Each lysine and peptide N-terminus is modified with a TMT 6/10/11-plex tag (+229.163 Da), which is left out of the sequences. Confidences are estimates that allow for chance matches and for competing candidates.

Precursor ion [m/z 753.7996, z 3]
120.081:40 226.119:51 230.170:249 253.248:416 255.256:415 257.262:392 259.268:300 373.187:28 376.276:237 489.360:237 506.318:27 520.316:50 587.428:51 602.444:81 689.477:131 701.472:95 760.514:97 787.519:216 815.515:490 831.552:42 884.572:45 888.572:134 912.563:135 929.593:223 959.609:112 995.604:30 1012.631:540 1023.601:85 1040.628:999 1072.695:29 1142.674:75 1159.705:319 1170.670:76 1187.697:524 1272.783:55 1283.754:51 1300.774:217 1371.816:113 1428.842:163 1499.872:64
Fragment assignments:
y1 376.276
y2 489.360
y3 602.444
y4 689.477
y5 760.514
y6 831.552
y7 888.572
y8 959.609
y9 1072.695
b1 587.428
b2 701.472
b3 815.515
b4 912.563
b5 1040.628
b6 1187.697
b7 1300.774
b8 1371.816
b9 1428.842
b10 1499.872
b5-NH3 1023.601
b6-NH3 1170.670
b7-NH3 1283.754
a3 787.519
a4 884.572
a5 1012.631
a6 1159.705
a7 1272.783
internal PQ 226.119
internal PQF 373.187
imm. F 120.081
cleaved tag 230.170
Sequence: KNNPQFLAGAASILK
Conf.: 99%
Molecular formula: C95[13C]12H178N23[15N]3O26; Calculated monoisotopic mass: 2258.3719 Da; Intensity explained: 75%; Source protein: Cupin type-1 domain-containing protein (KIW84_076090, A0A9D4VX01); Position in protein: 368-382; Species: Pisum sativum; Precursor neutral mass: 2258.377 Da; Order not shown by the fragments: none

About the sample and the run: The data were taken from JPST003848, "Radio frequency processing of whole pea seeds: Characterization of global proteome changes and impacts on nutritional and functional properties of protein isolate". Sample from Lathyrus oleraceus subsp. oleraceus. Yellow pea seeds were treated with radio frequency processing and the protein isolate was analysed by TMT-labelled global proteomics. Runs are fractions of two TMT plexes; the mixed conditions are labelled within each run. Sample conditions: material: seed protein isolate. The proteins had been digested by trypsin. Spectra were acquired on Q Exactive.